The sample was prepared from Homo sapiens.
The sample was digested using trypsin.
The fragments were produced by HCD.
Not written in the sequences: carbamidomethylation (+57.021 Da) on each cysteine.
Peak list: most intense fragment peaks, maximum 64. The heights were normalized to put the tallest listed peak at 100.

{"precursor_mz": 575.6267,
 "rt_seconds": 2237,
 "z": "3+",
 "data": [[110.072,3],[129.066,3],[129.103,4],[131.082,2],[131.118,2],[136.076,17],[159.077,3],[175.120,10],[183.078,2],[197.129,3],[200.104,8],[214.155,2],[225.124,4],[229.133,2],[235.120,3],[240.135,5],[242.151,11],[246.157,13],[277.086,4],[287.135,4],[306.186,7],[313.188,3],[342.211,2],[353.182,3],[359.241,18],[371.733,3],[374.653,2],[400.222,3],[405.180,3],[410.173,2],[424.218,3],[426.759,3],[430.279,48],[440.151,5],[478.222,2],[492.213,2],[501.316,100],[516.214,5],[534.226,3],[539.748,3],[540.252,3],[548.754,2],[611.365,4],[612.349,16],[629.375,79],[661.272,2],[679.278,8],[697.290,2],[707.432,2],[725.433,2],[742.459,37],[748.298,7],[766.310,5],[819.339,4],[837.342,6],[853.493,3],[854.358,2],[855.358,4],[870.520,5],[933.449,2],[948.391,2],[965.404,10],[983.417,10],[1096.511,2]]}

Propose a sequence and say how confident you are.
EKM[Oxidation]EYSAQLQAALAR - high

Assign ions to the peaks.
y1 (175.120); y2 (246.157); y3 (359.241); y4 (430.279); y5 (501.316); y6 (629.375); y7 (742.459); y7(2+) (371.733); y8 (870.520); b3 (405.180); b4 (534.226); b5 (697.290); b7 (855.358); b8 (983.417); b8(2+) (492.213); b9 (1096.511); b9(2+) (548.754); y2-NH3 (229.133); y3-NH3 (342.211); y6-NH3 (612.349); y7-NH3 (725.433); y8-NH3 (853.493); b2-H2O (240.135); b4-H2O (516.214); b5-H2O (679.278); b6-H2O (766.310); b7-H2O (837.342); b8-H2O (965.404); b9-H2O(2+) (539.748); internal-SA-CO (131.082); internal-SA (159.077); internal-AQ (200.104); internal-QL-CO (214.155); internal-QL (242.151); internal-M[Oxidation]E (277.086); internal-SAQ (287.135); internal-AQL (313.188); internal-SAQL (400.222); internal-M[Oxidation]EY (440.151); imm Y (136.076); b9-H2O(2+) isotope (540.252)